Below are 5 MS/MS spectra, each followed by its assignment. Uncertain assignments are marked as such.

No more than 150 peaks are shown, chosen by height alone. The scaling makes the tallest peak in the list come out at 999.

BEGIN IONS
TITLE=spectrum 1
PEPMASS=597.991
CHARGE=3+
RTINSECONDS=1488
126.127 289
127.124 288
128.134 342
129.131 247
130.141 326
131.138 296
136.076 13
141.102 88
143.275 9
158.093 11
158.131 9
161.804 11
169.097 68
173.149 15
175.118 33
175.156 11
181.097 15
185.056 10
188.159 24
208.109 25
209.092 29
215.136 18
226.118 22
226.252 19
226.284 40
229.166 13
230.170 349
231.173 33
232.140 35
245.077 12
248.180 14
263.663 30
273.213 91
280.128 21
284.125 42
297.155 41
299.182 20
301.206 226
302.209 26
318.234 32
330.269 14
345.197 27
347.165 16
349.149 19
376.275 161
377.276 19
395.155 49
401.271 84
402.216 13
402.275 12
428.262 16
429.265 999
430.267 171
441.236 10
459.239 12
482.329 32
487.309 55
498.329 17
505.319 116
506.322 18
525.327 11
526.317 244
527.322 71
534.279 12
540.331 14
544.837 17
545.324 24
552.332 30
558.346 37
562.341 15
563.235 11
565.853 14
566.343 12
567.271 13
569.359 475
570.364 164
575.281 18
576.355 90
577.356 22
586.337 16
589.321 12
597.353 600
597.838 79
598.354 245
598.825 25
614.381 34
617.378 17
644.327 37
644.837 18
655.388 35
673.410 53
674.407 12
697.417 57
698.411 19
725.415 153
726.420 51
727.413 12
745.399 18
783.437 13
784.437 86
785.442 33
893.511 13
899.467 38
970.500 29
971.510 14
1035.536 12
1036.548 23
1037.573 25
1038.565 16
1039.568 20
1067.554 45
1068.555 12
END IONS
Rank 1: (+229.16)-AQPAQPADE(-18.01)PAEK(+229.16)
Est. probability: 0.60
Alternatives: (+229.16)-AQPAQPAD(-18.01)EPAEK(+229.16), 0.30
Localization is not certain.
Protein match: Proteasome subunit alpha type-1 (PSMA1, P25786) | Precursor neutral mass: 1790.951 Da
Identified fragments, taking the likeliest candidate: y1 = 376.275 | y2 = 505.319 | y3 = 576.355 | y4 = 673.410 | y5 = 784.437 | y6 = 899.467 | y7 = 970.500 | y8 = 1067.554 | y8++ = 534.279 | b1 = 301.206 | b2 = 429.265 | b3 = 526.317 | b5 = 725.415 | b7 = 893.511 | y2-H2O = 487.309 | y3-H2O = 558.346 | y4-H2O = 655.388 | y6-H2O++ = 441.236 | a1 = 273.213 | a2 = 401.271 | a3 = 498.329 | a5 = 697.417 | internal PA-CO = 141.102 | internal PA = 169.097 | internal E(-18.01)P-CO = 181.097 | internal E(-18.01)P = 209.092 | internal QP = 226.118 | internal E(-18.01)PA = 280.128 | internal PAD = 284.125 | internal QPA = 297.155 | internal PADE(-18.01) = 395.155 | tag ion = 230.170 | tag reporter = 126.127 | tag reporter = 127.124 | tag reporter = 128.134 | tag reporter = 129.131 | tag reporter = 130.141 | tag reporter = 131.138 | tag ion isotope = 231.173 | b1 isotope = 302.209 | y1 isotope = 377.276 | a2 isotope = 402.275 | b2 isotope = 430.267 | y2 isotope = 506.322 | b3 isotope = 527.322 | y3 isotope = 577.356 | y4 isotope = 674.407 | b5 isotope = 726.420 | y5 isotope = 785.442 | y7 isotope = 971.510 | y8 isotope = 1068.555

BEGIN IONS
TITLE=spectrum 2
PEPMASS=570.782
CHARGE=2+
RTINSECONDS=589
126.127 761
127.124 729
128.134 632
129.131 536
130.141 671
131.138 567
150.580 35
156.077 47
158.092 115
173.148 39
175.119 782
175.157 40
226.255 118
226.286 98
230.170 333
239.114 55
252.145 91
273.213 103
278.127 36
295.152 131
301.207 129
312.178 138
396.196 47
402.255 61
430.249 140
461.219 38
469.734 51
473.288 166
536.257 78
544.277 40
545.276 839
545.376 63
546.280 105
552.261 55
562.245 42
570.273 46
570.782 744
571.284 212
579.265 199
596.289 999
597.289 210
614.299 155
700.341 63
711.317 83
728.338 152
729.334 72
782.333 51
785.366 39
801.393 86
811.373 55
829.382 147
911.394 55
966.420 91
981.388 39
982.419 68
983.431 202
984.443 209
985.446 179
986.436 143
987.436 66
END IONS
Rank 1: (+229.16)-AEDS(-18.01)NTHR
Est. probability: 0.85
Alternatives: (+229.16)-AEDSNT(-18.01)HR, 0.05
Localization is not certain.
PTMs: a TMT 6/10/11-plex tag on the N-terminus and dehydration on S4 | Theoretical neutral mass: 1139.5522 Da | Protein match: Aspartate--tRNA ligase, cytoplasmic (DARS1, P14868) | Precursor neutral mass: 1139.549 Da
Identified fragments, taking the likeliest candidate: y1 = 175.119 | y2 = 312.178 | y5 = 596.289 | y6 = 711.317 | b1 = 301.207 | b2 = 430.249 | b3 = 545.276 | b4 = 614.299 | b5 = 728.338 | b6 = 829.382 | y1-NH3 = 158.092 | y2-NH3 = 295.152 | y3-NH3 = 396.196 | y5-NH3 = 579.265 | b6-H2O = 811.373 | a1 = 273.213 | a2 = 402.255 | a5 = 700.341 | a6 = 801.393 | precursor++ = 570.782 | internal TH = 239.114 | tag ion = 230.170 | tag reporter = 126.127 | tag reporter = 127.124 | tag reporter = 128.134 | tag reporter = 129.131 | tag reporter = 130.141 | tag reporter = 131.138 | b3 isotope = 546.280 | precursor++ isotope = 571.284 | y5 isotope = 597.289

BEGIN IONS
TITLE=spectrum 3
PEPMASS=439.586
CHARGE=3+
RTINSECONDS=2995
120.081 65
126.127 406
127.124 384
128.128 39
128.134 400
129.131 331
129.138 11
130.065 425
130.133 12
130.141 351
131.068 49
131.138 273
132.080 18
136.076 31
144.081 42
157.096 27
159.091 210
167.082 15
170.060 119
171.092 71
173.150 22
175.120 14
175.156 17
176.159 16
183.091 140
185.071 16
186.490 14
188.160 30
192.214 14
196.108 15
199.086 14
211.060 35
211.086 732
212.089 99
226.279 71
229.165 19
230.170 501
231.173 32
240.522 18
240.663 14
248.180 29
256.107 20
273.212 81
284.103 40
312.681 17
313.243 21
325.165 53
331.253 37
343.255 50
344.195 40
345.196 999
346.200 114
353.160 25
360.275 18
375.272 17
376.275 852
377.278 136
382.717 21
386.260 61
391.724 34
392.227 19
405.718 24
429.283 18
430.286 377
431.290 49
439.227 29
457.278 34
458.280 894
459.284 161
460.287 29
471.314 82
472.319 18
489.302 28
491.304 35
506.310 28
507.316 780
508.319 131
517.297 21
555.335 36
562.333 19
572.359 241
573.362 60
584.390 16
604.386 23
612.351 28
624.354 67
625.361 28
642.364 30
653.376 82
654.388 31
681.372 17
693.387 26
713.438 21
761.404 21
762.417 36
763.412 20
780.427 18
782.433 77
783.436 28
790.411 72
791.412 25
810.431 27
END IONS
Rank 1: (+229.16)-DLPS(-18.01)WMK(+229.16)
Est. probability: 0.85
PTMs: a TMT 6/10/11-plex tag on the N-terminus, dehydration on S4 and a TMT 6/10/11-plex tag on K7 | Theoretical neutral mass: 1315.7364 Da | Protein match: DNA-dependent protein kinase catalytic subunit (PRKDC, P78527) | Precursor neutral mass: 1315.736 Da
Identified fragments: y1 = 376.275 | y2 = 507.316 | y3 = 693.387 | y4 = 762.417 | b1 = 345.196 | b2 = 458.280 | b3 = 555.335 | b4 = 624.354 | b5 = 810.431 | y2-H2O = 489.302 | a2 = 430.286 | a5 = 782.433 | internal PS(-18.01) = 167.082 | internal S(-18.01)W = 256.107 | internal PS(-18.01)W = 353.160 | immonium W = 159.091 | tag ion = 230.170 | tag reporter = 126.127 | tag reporter = 127.124 | tag reporter = 128.128 | tag reporter = 128.134 | tag reporter = 129.131 | tag reporter = 129.138 | tag reporter = 130.133 | tag reporter = 130.141 | tag reporter = 131.138 | tag ion isotope = 231.173 | b1 isotope = 346.200 | y1 isotope = 377.278 | a2 isotope = 431.290 | b2 isotope = 459.284 | b2 2nd isotope = 460.287 | y2 isotope = 508.319 | b4 isotope = 625.361 | a5 isotope = 783.436

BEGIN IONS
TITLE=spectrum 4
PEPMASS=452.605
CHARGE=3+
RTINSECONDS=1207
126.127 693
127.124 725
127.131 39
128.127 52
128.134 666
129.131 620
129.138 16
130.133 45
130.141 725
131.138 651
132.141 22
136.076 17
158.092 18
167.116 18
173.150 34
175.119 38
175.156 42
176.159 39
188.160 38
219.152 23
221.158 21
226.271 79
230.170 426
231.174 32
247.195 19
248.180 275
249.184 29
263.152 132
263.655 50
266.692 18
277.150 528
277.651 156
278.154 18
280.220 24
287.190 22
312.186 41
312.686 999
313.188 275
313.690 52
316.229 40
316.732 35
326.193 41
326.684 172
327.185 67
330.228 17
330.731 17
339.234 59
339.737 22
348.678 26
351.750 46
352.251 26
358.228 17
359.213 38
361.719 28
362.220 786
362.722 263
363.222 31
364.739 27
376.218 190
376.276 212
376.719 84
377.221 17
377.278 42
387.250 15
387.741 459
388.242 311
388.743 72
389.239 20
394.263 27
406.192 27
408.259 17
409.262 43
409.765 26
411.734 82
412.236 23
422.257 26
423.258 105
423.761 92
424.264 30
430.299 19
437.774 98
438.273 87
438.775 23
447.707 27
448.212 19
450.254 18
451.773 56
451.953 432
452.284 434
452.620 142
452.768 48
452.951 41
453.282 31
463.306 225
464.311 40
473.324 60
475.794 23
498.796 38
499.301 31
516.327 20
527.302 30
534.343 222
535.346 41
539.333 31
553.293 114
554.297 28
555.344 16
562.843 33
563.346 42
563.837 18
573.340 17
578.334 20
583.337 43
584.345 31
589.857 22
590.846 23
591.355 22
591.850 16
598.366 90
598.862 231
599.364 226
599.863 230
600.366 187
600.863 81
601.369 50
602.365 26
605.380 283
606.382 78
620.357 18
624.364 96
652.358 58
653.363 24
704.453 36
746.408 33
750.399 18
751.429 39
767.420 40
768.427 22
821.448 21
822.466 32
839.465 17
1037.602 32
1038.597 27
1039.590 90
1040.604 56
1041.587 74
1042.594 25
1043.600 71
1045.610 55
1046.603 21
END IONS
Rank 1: (+229.16)-EH(+57.02)VVAASK(+229.16)
Est. probability: 0.75
Precursor neutral mass: 1354.793 Da
Identified fragments: y1 = 376.276 | y2 = 463.306 | y3 = 534.343 | y4 = 605.380 | y5 = 704.453 | b1 = 359.213 | b2 = 553.293 | b2++ = 277.150 | b3 = 652.358 | b3++ = 326.684 | b4 = 751.429 | b4++ = 376.218 | b5 = 822.466 | b5++ = 411.734 | a3 = 624.364 | tag ion = 230.170 | tag reporter = 126.127 | tag reporter = 127.124 | tag reporter = 127.131 | tag reporter = 128.127 | tag reporter = 128.134 | tag reporter = 129.131 | tag reporter = 129.138 | tag reporter = 130.133 | tag reporter = 130.141 | tag reporter = 131.138 | tag reporter isotope = 132.141 | tag ion isotope = 231.174 | b2++ isotope = 277.651 | b2++ 2nd isotope = 278.154 | b3++ isotope = 327.185 | b4++ isotope = 376.719 | b4++ 2nd isotope = 377.221 | y1 isotope = 377.278 | b5++ isotope = 412.236 | y2 isotope = 464.311 | y3 isotope = 535.346 | b2 isotope = 554.297 | y4 isotope = 606.382 | b3 isotope = 653.363

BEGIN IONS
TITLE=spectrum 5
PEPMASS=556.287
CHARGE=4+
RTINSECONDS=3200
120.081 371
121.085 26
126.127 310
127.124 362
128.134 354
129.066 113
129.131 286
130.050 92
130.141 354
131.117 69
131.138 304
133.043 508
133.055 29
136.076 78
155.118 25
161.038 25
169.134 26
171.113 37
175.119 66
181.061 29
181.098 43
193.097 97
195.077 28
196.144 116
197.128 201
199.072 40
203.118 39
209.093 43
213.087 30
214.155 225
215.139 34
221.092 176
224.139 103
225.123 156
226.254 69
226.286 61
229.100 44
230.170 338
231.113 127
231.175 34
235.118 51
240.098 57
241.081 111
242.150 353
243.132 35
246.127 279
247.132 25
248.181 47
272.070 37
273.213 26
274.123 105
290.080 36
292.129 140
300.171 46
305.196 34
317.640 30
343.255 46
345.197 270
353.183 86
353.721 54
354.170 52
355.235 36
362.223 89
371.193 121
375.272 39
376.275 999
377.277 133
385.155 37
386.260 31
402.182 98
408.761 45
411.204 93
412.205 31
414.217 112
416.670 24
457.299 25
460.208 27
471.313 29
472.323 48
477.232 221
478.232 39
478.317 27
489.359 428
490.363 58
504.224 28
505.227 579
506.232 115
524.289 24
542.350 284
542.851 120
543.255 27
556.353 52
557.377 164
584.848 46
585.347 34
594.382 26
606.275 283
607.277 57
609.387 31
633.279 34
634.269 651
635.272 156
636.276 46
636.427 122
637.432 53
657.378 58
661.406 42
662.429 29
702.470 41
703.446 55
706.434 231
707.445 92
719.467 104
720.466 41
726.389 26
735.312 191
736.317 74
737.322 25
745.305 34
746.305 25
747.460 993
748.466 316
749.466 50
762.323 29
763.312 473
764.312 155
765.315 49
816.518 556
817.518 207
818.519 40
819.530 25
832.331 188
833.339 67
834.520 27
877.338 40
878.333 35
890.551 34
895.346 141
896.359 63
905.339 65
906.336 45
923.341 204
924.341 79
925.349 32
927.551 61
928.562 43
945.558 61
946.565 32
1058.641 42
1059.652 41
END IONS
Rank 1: (+229.16)-DC(+57.02)EEC(+57.02)IQLEPT(-18.01)FIK(+229.16)
Est. probability: 0.90
PTMs: a TMT 6/10/11-plex tag on the N-terminus, carbamidomethylation on C2, carbamidomethylation on C5, dehydration on T11 and a TMT 6/10/11-plex tag on K14 | Theoretical neutral mass: 2221.1165 Da | Protein match: Stress-induced-phosphoprotein 1 (STIP1, P31948) | Precursor neutral mass: 2221.119 Da
Identified fragments: y1 = 376.275 | y2 = 489.359 | y3 = 636.427 | y4 = 719.467 | y5 = 816.518 | y5++ = 408.761 | y6 = 945.558 | y7 = 1058.641 | b1 = 345.197 | b2 = 505.227 | b3 = 634.269 | b4 = 763.312 | b5 = 923.341 | y6-H2O = 927.551 | y8-H2O++ = 584.848 | b4-H2O = 745.305 | b5-H2O = 905.339 | a2 = 477.232 | a3 = 606.275 | a4 = 735.312 | a5 = 895.346 | internal PT(-18.01) = 181.098 | internal T(-18.01)F-CO = 203.118 | internal IQ-CO = 214.155 | internal LE-CO = 215.139 | internal LE-H2O = 225.123 | internal T(-18.01)F = 231.113 | internal IQ = 242.150 | internal LE = 243.132 | internal C(+57.02)I-CO = 246.127 | internal C(+57.02)E-H2O = 272.070 | internal C(+57.02)I = 274.123 | internal C(+57.02)E = 290.080 | internal QLE-H2O = 353.183 | internal IQL = 355.235 | internal QLE = 371.193 | internal C(+57.02)IQ = 402.182 | immonium F = 120.081 | immonium C(cam) = 133.043 | tag ion = 230.170 | tag reporter = 126.127 | tag reporter = 127.124 | tag reporter = 128.134 | tag reporter = 129.131 | tag reporter = 130.141 | tag reporter = 131.138 | immonium F isotope = 121.085 | tag ion isotope = 231.175 | internal C(+57.02)I-CO isotope = 247.132 | y1 isotope = 377.277 | a2 isotope = 478.232 | y2 isotope = 490.363 | b2 isotope = 506.232 | y8-H2O++ isotope = 585.347 | a3 isotope = 607.277 | b3 isotope = 635.272 | b3 2nd isotope = 636.276 | y3 isotope = 637.432 | y4 isotope = 720.466 | a4 isotope = 736.317 | a4 2nd isotope = 737.322 | b4-H2O isotope = 746.305 | b4 isotope = 764.312 | b4 2nd isotope = 765.315 | y5 isotope = 817.518 | y5 2nd isotope = 818.519 | y5 3rd isotope = 819.530 | b5-H2O isotope = 906.336 | b5 isotope = 924.341 | b5 2nd isotope = 925.349 | y6-H2O isotope = 928.562 | y6 isotope = 946.565 | y7 isotope = 1059.652

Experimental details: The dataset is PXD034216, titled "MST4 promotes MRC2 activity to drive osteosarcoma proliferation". Origin (species): Homo sapiens. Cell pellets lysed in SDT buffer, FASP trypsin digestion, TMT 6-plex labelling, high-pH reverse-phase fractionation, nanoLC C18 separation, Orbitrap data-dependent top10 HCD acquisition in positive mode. The sample: strain: SaOS-2; material: osteosarcoma cells; tmt mix: MST4 overexpression and empty vector control, three replicates each. Peptides were generated by digestion with trypsin. MS instrument: Orbitrap Fusion | fragmentation: HCD.